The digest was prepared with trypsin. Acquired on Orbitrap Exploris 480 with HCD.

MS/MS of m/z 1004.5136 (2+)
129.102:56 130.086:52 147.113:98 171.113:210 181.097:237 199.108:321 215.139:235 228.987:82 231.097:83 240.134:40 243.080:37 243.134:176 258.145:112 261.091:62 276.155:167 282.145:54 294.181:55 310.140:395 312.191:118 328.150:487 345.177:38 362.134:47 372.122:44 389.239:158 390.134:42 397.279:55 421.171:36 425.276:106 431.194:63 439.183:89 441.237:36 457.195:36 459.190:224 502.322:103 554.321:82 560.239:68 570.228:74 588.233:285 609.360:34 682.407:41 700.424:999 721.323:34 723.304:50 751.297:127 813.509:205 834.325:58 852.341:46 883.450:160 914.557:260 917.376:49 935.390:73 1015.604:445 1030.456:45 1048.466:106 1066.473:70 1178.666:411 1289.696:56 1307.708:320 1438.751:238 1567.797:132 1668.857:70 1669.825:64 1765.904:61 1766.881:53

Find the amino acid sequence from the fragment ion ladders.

The precursor is at m/z 1004.5136, its charge is 2+, and its neutral mass is 2007.013 Da.

y series, read from the C-terminus, beginning at water plus a proton (19.018):
y1 147.113: +128.095 = K
y2 276.155: +129.042 = E
y3 389.239: +113.084 = L/I
y4 502.322: +113.083 = L/I
y6 700.424: +198.102 = a gap, perhaps P + T
y7 813.509: +113.085 = L/I
y8 914.557: +101.048 = T
y9 1015.604: +101.047 = T
y10 1178.666: +163.062 = Y
y11 1307.708: +129.042 = E
y12 1438.751: +131.043 = M
y13 1567.797: +129.046 = E
y15 1765.904: +198.107 = a gap, perhaps P + T
How far from the last y ion to MH+? 242.12 = a gap, perhaps E + L/I, or N + Q

b series, read from the N-terminus, starting from a proton (1.007):
b2 243.134: +242.127 = a gap, perhaps E + L/I, or K + N
b4 441.237: +198.103 = a gap, perhaps P + T

Result: <242.127><198.103>EMEYTTL<198.102>LLEK, incomplete where a mass is shown. Each L may be isoleucine.

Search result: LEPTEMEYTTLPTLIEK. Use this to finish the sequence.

Gap 242.127 -> LE (242.127)
Gap 198.103 -> PT (198.100)
Gap 198.102 -> PT (198.100)
Its calculated mass is 2007.012 Da, and the precursor gives 2007.013.

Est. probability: 99%
Identified fragments: y1-H2O = 129.102; y1-NH3 = 130.086; y1 = 147.113; int PT-CO = 171.113; int PT-H2O = 181.097; int PT = 199.108; a2 = 215.139; int TE = 231.097; int EM-H2O = 243.080; b2 = 243.134; y2-H2O = 258.145; int EM = 261.091; y2 = 276.155; int EPT-H2O = 310.140; a3 = 312.191; int EPT = 328.150; int EME-H2O = 372.122; y3 = 389.239; int EME = 390.134; int LPTL = 425.276; b4 = 441.237; int EPTE = 457.195; int PTEM = 459.190; y4 = 502.322; int PTLIE = 554.321; int PTEME = 588.233; y6-H2O = 682.407; y6 = 700.424; int PTEMEY = 751.297; y7 = 813.509; y15++ = 883.450; y8 = 914.557; y9 = 1015.604; y10 = 1178.666; y11-H2O = 1289.696; y11 = 1307.708; y12 = 1438.751; y13 = 1567.797; y15 = 1765.904